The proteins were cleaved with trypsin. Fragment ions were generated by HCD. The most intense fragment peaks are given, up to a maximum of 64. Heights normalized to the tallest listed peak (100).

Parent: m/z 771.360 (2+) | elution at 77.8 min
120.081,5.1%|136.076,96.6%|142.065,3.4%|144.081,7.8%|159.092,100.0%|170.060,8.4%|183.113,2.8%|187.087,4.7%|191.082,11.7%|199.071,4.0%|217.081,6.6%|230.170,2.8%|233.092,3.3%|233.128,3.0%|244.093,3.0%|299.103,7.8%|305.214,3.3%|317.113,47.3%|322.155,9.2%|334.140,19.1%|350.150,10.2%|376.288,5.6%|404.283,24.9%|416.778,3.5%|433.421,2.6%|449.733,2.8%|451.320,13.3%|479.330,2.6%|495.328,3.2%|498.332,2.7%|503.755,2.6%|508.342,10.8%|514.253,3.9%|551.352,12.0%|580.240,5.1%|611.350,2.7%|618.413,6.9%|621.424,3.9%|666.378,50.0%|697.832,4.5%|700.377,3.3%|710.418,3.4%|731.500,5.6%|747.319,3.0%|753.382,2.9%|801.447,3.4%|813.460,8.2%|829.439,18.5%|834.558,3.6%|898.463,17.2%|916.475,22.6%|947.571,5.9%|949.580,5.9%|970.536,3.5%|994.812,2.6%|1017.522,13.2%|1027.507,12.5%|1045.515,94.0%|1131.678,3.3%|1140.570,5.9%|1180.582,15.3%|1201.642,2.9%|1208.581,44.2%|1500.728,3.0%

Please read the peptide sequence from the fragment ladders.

The precursor at m/z 771.360 with charge 2+ has a neutral mass of 1540.705 Da.

The b series goes from the N-terminus, and its starting value is a proton (1.007):
b1 404.283: +403.276 = V with the terminal +304.21
b2 551.352: +147.069 = F
b3 666.378: +115.026 = D
b4 829.439: +163.061 = Y
b5 916.475: +87.036 = S
b6 1045.515: +129.040 = E
b7 1208.581: +163.066 = Y
From the end of the b ladder to the whole peptide (MH+, less water): 315.12 = tentatively E + W, order unknown

Putting the steps together: (+304.21)-VFDYSEY<315.12>. This is not a full sequence.

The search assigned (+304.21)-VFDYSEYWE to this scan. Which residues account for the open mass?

315.12 = WE (calculated 315.122)
The whole peptide comes to 1540.705 Da, against 1540.705 measured.

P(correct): 0.99
Assignments:
| m/z | ion |
|---|---|
| 120.08 | imm(F) |
| 136.08 | imm(Y) |
| 159.09 | imm(W) |
| 199.07 | SE-H2O internal |
| 217.08 | SE internal |
| 305.21 | tag ion |
| 322.16 | YW-CO internal |
| 334.14 | y2 |
| 350.15 | YW internal |
| 376.29 | a1 |
| 404.28 | b1 |
| 551.35 | b2 |
| 666.38 | b3 |
| 801.45 | a4 |
| 829.44 | b4 |
| 898.46 | b5-H2O |
| 916.48 | b5 |
| 1017.52 | a6 |
| 1027.51 | b6-H2O |
| 1045.52 | b6 |
| 1180.58 | a7 |
| 1208.58 | b7 |